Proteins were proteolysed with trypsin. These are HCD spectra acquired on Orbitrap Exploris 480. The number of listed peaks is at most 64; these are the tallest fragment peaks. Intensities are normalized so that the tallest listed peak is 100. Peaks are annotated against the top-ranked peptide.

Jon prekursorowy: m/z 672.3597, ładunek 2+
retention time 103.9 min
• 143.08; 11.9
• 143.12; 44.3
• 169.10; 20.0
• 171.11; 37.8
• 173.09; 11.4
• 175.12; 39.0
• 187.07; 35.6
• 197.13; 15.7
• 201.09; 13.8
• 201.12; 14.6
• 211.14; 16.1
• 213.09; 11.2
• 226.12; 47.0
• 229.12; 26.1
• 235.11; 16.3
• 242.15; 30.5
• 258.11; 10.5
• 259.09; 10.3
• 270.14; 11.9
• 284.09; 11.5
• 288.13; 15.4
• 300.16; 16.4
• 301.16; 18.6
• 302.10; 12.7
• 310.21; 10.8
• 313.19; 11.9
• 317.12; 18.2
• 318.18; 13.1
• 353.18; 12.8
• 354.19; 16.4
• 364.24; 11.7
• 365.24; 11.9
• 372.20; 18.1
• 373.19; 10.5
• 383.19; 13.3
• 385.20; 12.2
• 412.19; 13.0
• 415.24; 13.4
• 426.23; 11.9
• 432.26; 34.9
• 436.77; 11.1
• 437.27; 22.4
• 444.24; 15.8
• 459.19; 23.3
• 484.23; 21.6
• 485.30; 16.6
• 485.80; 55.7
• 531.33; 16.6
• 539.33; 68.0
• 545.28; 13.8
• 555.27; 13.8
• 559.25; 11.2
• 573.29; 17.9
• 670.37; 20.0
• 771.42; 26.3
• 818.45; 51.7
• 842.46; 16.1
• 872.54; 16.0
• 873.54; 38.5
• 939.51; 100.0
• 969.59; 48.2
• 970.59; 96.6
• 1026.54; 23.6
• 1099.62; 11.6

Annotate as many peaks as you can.
175.12: y(1)+ +R
539.33: y(5)+
670.37: y(6)+ +M
771.42: y(7)+ +T
842.46: y(8)+ +A
939.51: y(9)+ +P
1026.54: y(10)+ +S
171.11: b(2)+ +GL
318.18: b(3)+ +F
143.12: a(2)+
270.14: int PAT

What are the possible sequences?
GLFSPATMPPGLR [99%]